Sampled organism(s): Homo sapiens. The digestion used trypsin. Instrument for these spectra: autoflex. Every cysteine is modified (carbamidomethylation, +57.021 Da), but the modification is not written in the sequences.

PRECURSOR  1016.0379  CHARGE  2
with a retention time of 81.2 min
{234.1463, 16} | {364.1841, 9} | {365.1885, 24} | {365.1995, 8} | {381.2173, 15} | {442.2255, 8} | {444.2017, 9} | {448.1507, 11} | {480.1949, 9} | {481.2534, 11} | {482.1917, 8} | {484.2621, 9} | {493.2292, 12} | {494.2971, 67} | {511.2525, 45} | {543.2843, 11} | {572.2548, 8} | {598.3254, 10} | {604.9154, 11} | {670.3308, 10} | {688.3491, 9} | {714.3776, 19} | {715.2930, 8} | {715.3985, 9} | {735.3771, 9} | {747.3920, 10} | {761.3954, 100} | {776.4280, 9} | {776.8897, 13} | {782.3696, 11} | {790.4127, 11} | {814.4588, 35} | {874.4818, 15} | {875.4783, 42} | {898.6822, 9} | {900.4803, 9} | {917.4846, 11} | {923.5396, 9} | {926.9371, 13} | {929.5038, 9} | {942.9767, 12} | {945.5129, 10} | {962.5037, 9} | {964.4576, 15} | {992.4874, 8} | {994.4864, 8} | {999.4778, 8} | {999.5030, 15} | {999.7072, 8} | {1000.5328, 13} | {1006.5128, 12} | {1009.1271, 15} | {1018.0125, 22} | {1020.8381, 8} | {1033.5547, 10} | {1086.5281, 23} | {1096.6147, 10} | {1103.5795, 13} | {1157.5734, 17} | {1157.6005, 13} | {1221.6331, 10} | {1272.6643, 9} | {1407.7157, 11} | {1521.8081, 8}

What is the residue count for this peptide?
Residues: 18.

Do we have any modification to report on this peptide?
No reportable modification.

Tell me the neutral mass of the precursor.
With 1.00728 as the proton mass, (m/z − 1.00728) × 2 = 2030.061 Da.

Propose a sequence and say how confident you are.
SIYFLHLASADVGYLFSK
ID confidence: 99%

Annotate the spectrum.
- 761.40: b6
- 494.30: y4
- 511.25: b4
- 1086.53: y10
- 714.38: y6
- 1157.57: y11
- 234.15: y2
- 999.50: y9
- 874.48: b7
- 381.22: y3
- 1103.58: b10
- 942.98: b17^2
- 543.28: b10-H2O^2
- 1407.72: y13
- 945.51: b8
- 364.18: b3

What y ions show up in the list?
y2, y3, y4, y6, y9, y10, y11 and y13.

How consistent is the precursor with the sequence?
The calculated value is m/z 1016.0329, and the resulting error is +4.9 ppm.

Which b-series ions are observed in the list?
b3, b4, b6, b7, b8, b10 and b17.